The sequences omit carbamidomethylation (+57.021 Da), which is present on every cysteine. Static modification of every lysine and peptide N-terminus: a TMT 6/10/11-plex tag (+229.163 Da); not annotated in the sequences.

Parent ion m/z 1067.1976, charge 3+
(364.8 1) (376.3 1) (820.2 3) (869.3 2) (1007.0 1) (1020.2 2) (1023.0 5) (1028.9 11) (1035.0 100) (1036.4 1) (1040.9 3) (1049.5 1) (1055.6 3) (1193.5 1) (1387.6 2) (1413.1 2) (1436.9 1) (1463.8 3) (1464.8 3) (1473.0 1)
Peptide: VTGTEGSSSTLVDYTSTSSTGGS(ph)PVRK (long shot); alternatively VTGTEGSSSTLVDYTSTSS(ph)TGGSPVRK (long shot); alternatively VTGTEGSSSTLVDYTSTS(ph)STGGSPVRK (long shot); alternatively VTGTEGSSSTLVDYTS(ph)TSSTGGSPVRK (long shot)
Observed mass: 3198.571 Da
Fragment matches for the first candidate:
(364.8 1)[unassigned] (376.3 1)[y1] (820.2 3)[y14-H3PO4²⁺] (869.3 2)[y14²⁺] (1007.0 1)[unassigned] (1020.2 2)[unassigned] (1023.0 5)[unassigned] (1028.9 11)[unassigned] (1035.0 100)[prec-H3PO4³⁺] (1036.4 1)[unassigned] (1040.9 3)[unassigned] (1049.5 1)[unassigned] (1055.6 3)[unassigned] (1193.5 1)[unassigned] (1387.6 2)[y26-H3PO4²⁺] (1413.1 2)[unassigned] (1436.9 1)[unassigned] (1463.8 3)[b13] (1464.8 3)[b13 M+1] (1473.0 1)[unassigned]

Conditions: The sample was prepared from Homo sapiens. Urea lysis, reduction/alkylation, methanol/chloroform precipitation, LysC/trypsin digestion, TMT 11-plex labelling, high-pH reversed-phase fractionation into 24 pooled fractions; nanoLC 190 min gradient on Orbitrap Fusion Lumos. Conditions of this sample: run type: fraction series; strain: Jurkat; material: cells; health: T-cell acute lymphoblastic leukemia cell line; time: 4 hours; tmt channels: vehicle (DMSO) x3, ALV1 1 µM, ALV2 1 µM; fraction: 21. The proteins had been digested by trypsin. Spectra were recorded on Orbitrap Fusion Lumos using CID fragmentation. The fragment scans are low resolution (about ±0.5 m/z).